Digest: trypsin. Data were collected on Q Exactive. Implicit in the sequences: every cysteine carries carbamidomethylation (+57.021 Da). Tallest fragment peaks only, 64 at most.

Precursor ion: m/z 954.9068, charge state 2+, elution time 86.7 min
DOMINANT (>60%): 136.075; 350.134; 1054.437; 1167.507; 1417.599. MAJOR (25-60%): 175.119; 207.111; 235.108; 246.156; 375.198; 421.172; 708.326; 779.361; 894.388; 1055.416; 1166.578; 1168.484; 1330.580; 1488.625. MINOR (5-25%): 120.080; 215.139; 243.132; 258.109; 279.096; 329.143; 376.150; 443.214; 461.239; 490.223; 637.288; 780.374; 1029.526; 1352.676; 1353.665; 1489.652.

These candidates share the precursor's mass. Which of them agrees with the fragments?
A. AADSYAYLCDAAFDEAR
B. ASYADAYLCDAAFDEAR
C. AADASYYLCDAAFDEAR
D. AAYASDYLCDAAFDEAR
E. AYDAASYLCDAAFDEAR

Answer: E, AYDAASYLCDAAFDEAR.

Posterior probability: 99%
Marked peaks: [(120.080, "imm(F)"), (136.075, "imm(Y)"), (175.119, "y1"), (207.111, "a2"), (235.108, "b2"), (246.156, "y2"), (258.109, "internal-DAA"), (279.096, "internal-YD"), (350.134, "b3"), (375.198, "y3"), (421.172, "b4"), (490.223, "y4"), (637.288, "y5"), (708.326, "y6"), (779.361, "y7"), (894.388, "y8"), (1054.437, "y9"), (1167.507, "y10"), (1330.580, "y11"), (1417.599, "y12"), (1488.625, "y13")]